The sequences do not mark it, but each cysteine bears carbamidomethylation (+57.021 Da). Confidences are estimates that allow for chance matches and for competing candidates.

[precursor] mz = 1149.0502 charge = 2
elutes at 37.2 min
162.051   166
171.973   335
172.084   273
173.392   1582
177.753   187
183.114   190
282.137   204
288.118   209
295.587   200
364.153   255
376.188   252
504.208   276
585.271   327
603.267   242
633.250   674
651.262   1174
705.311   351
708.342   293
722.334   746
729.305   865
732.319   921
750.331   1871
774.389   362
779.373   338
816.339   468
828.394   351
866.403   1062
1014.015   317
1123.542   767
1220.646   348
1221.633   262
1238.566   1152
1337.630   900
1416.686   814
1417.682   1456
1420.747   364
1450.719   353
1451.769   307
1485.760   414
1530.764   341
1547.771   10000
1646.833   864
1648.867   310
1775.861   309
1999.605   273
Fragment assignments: 288.12 (b3), 364.15 (int(ESF)), 376.19 (int(FEV)), 504.21 (b5-H2O), 633.25 (b6-H2O), 651.26 (b6), 708.34 (y5), 722.33 (a7), 732.32 (b7-H2O), 750.33 (b7), 774.39 (y14++), 779.37 (y6), 866.40 (y7), 1123.54 (y10), 1238.57 (y11), 1337.63 (y12), 1450.72 (y13), 1530.76 (y14-NH3), 1547.77 (y14), 1646.83 (y15), 1775.86 (y16)
Ranking:
  TGESFEVPIVDGTVSAQQW[Dioxidation]SK | 85%
  other | 15%
Elemental formula: C100H153N25O37 | Theoretical neutral mass: 2296.0859 Da | Precursor mass error: -0.0 ppm | Matched intensity: 69% | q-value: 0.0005 | Protein match: Citrate synthase (aarA, A0A0D8FWD8) | Location: 12-32 | Observed mass: 2296.086 Da | Order not shown by the fragments: T1-E3, S4-F5, G12-V14, Q17-K21

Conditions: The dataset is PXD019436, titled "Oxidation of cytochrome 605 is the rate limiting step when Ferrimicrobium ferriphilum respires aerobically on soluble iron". Derived from Ferrimicrobium acidiphilum DSM 19497. Recorded for this sample: run type: fraction series; strain: DSM 19497; material: cells; fraction: basic reverse phase fraction 09. The sample was digested using trypsin. Acquisition: HCD on Orbitrap Fusion.